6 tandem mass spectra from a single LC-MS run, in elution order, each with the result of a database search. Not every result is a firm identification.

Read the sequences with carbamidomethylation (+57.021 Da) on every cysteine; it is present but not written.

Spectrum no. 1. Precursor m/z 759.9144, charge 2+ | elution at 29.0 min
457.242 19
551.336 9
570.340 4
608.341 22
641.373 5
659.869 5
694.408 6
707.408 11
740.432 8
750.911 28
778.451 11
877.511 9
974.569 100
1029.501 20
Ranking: {"EATDKPVAVGFGISK": "fairly high, 90%"}
Mods: none
Matched peaks:
457.242 19 n/a
551.336 9 n/a
570.340 4 n/a
608.341 22 y(6)
641.373 5 n/a
659.869 5 y(13)^2
694.408 6 n/a
707.408 11 y(7)
740.432 8 n/a
750.911 28 parent-H2O^2
778.451 11 y(8)
877.511 9 y(9)
974.569 100 y(10)
1029.501 20 n/a

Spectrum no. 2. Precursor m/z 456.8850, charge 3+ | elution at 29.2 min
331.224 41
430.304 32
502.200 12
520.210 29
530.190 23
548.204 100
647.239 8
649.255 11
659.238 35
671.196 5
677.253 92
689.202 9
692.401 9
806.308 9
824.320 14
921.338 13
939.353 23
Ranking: {"IHSGEEFDVALK, carrying an aluminium ion in place of three protons (+23.958 Da) at an undetermined site": "low, 40%"}
Matched peaks:
331.224 41 n/a
430.304 32 y(4)
502.200 12 n/a
520.210 29 a(5)
530.190 23 b(5)-H2O
548.204 100 b(5)
647.239 8 n/a
649.255 11 a(6)
659.238 35 b(6)-H2O
671.196 5 n/a
677.253 92 b(6)
689.202 9 n/a
692.401 9 y(6)
806.308 9 b(7)-H2O
824.320 14 b(7)
921.338 13 b(8)-H2O
939.353 23 b(8)

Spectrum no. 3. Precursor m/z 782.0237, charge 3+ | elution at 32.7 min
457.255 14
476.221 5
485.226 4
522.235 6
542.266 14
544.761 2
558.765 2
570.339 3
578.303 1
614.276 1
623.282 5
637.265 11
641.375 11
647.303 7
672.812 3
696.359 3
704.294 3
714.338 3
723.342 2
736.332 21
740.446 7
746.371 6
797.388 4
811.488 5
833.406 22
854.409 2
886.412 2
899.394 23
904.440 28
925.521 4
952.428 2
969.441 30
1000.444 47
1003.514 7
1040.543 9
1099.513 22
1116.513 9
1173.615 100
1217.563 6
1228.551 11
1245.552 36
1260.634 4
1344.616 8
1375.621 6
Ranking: {"RPSSNPGTGDFEVTYVDDTMR": "high, 99%"}
Mods: none
Matched peaks:
457.255 14 n/a
476.221 5 b(10)-H2O^2
485.226 4 b(10)^2
522.235 6 y(4)
542.266 14 b(5)
544.761 2 n/a
558.765 2 b(11)^2
570.339 3 n/a
578.303 1 n/a
614.276 1 b(12)-H2O^2
623.282 5 b(12)^2
637.265 11 y(5)
641.375 11 n/a
647.303 7 n/a
672.812 3 b(13)^2
696.359 3 n/a
704.294 3 n/a
714.338 3 b(14)-H2O^2
723.342 2 b(14)^2
736.332 21 y(6)
740.446 7 n/a
746.371 6 n/a
797.388 4 b(8)
811.488 5 n/a
833.406 22 n/a
854.409 2 b(9)
886.412 2 n/a
899.394 23 y(7)
904.440 28 n/a
925.521 4 n/a
952.428 2 b(10)-NH3
969.441 30 b(10)
1000.444 47 y(8)
1003.514 7 n/a
1040.543 9 n/a
1099.513 22 y(9)
1116.513 9 b(11)
1173.615 100 n/a
1217.563 6 a(12)
1228.551 11 y(10)
1245.552 36 b(12)
1260.634 4 n/a
1344.616 8 b(13)
1375.621 6 y(11)

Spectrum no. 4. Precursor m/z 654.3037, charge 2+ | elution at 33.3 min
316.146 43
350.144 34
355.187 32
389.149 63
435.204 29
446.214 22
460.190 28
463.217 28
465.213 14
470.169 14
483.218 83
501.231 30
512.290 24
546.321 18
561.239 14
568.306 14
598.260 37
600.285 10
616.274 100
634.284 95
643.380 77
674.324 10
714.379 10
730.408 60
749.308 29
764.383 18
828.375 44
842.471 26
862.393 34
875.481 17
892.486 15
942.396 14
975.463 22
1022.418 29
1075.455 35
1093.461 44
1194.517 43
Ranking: {"ITACLDPDGW[+31.9898]K": "fairly high, 85%"}
Mods: dioxidation on W10
Matched peaks:
316.146 43 n/a
350.144 34 n/a
355.187 32 n/a
389.149 63 internal-CLD
435.204 29 n/a
446.214 22 b(4)
460.190 28 internal-ACLD
463.217 28 n/a
465.213 14 n/a
470.169 14 n/a
483.218 83 n/a
501.231 30 n/a
512.290 24 n/a
546.321 18 n/a
561.239 14 n/a
568.306 14 n/a
598.260 37 n/a
600.285 10 n/a
616.274 100 y(5)-H2O
634.284 95 y(5)
643.380 77 n/a
674.324 10 b(6)
714.379 10 n/a
730.408 60 n/a
749.308 29 y(6)
764.383 18 n/a
828.375 44 n/a
842.471 26 n/a
862.393 34 y(7)
875.481 17 n/a
892.486 15 n/a
942.396 14 n/a
975.463 22 n/a
1022.418 29 y(8)
1075.455 35 y(9)-H2O
1093.461 44 y(9)
1194.517 43 y(10)

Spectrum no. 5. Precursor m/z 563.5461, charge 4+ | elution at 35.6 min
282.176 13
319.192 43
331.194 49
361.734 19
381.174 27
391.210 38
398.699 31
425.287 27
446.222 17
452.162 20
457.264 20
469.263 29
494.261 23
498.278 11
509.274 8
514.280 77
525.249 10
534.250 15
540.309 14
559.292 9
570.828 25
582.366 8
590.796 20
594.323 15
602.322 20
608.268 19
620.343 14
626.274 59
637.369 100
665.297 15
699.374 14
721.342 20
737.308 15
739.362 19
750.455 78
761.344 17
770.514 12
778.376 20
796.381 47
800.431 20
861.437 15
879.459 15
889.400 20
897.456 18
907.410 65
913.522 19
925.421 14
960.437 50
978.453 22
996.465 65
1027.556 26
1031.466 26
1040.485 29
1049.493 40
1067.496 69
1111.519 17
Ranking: {"KKPDPAIYNLAAETLGVDPSK with an aluminium ion in place of three protons (+23.958 Da); the site is not settled": "low, 40%"}
Matched peaks:
282.176 13 n/a
319.192 43 b(6)^2
331.194 49 y(3)
361.734 19 n/a
381.174 27 n/a
391.210 38 n/a
398.699 31 n/a
425.287 27 n/a
446.222 17 n/a
452.162 20 n/a
457.264 20 b(8)^2
469.263 29 n/a
494.261 23 internal-PDPAI
498.278 11 n/a
509.274 8 n/a
514.280 77 b(9)^2
525.249 10 n/a
534.250 15 n/a
540.309 14 n/a
559.292 9 parent-NH3^4
570.828 25 b(10)^2
582.366 8 n/a
590.796 20 n/a
594.323 15 n/a
602.322 20 n/a
608.268 19 y(6)-H2O
620.343 14 b(6)-NH3
626.274 59 y(6)
637.369 100 b(6)
665.297 15 n/a
699.374 14 n/a
721.342 20 y(7)-H2O
737.308 15 n/a
739.362 19 y(7)
750.455 78 b(7)
761.344 17 n/a
770.514 12 n/a
778.376 20 n/a
796.381 47 n/a
800.431 20 n/a
861.437 15 n/a
879.459 15 n/a
889.400 20 n/a
897.456 18 n/a
907.410 65 n/a
913.522 19 b(8)
925.421 14 n/a
960.437 50 n/a
978.453 22 n/a
996.465 65 n/a
1027.556 26 b(9)
1031.466 26 n/a
1040.485 29 y(10)
1049.493 40 n/a
1067.496 69 n/a
1111.519 17 y(11)

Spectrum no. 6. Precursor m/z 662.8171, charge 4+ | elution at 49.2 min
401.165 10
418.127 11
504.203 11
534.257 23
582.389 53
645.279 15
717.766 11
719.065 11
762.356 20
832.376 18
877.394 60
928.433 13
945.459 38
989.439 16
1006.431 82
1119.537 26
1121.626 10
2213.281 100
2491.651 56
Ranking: {"TDTGEIGSALLAAEEAIEDVEETER": "fairly high, 90%"}
Mods: none
Matched peaks:
401.165 10 n/a
418.127 11 n/a
504.203 11 b(5)
534.257 23 y(4)
582.389 53 n/a
645.279 15 y(5)-H2O
717.766 11 n/a
719.065 11 n/a
762.356 20 y(6)
832.376 18 b(9)
877.394 60 y(7)
928.433 13 n/a
945.459 38 b(10)
989.439 16 n/a
1006.431 82 y(8)
1119.537 26 y(9)
1121.626 10 n/a
2213.281 100 n/a
2491.651 56 n/a

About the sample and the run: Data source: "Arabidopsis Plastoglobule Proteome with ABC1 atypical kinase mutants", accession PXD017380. The origin of the sample is Arabidopsis thaliana. Recorded for this sample: strain: Col-0; time: 2.5 weeks growth; medium: soil, 16 hour photoperiod. Proteolytic enzyme: trypsin. The data come from Q Exactive.